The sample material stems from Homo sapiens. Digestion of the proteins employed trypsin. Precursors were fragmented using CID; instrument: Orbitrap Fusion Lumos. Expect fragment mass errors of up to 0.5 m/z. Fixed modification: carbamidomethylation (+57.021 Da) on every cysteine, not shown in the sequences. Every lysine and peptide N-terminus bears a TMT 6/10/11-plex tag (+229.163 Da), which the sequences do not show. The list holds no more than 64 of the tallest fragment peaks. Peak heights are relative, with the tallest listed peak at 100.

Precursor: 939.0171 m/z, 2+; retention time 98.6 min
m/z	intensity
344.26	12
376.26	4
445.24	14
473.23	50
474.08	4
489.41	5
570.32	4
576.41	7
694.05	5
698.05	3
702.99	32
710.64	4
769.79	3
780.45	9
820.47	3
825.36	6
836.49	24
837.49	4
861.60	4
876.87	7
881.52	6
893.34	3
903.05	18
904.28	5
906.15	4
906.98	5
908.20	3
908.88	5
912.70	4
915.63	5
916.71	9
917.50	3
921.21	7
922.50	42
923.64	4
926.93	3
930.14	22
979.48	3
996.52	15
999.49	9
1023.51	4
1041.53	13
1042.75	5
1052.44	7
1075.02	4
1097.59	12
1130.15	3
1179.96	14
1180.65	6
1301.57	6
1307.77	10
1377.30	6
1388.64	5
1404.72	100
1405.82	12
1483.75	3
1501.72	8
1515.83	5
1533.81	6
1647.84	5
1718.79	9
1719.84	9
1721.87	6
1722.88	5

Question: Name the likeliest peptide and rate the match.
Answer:
1. NEPPLTCPYSLK (high, 99%)

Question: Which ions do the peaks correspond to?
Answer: 344.26 -> b(1), 376.26 -> y(1), 445.24 -> a(2), 473.23 -> b(2), 474.08 -> b(2) isotope, 489.41 -> y(2), 570.32 -> b(3), 576.41 -> y(3), 702.99 -> y(10)(2+), 780.45 -> b(5), 836.49 -> y(5), 837.49 -> y(5) isotope, 881.52 -> b(6), 930.14 -> precursor-18(2+), 979.48 -> y(6)-17, 996.52 -> y(6), 1023.51 -> b(7)-18, 1041.53 -> b(7), 1097.59 -> y(7), 1301.57 -> b(9), 1307.77 -> y(9), 1388.64 -> b(10), 1404.72 -> y(10), 1405.82 -> y(10) isotope, 1483.75 -> b(11)-18, 1501.72 -> b(11), 1515.83 -> y(11)-18, 1533.81 -> y(11)

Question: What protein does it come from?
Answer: Translocation protein SEC63 homolog (SEC63, Q9UGP8), residues 289 to 300.

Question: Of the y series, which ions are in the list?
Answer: y1, y2, y3, y5, y6, y7, y9, y10 and y11.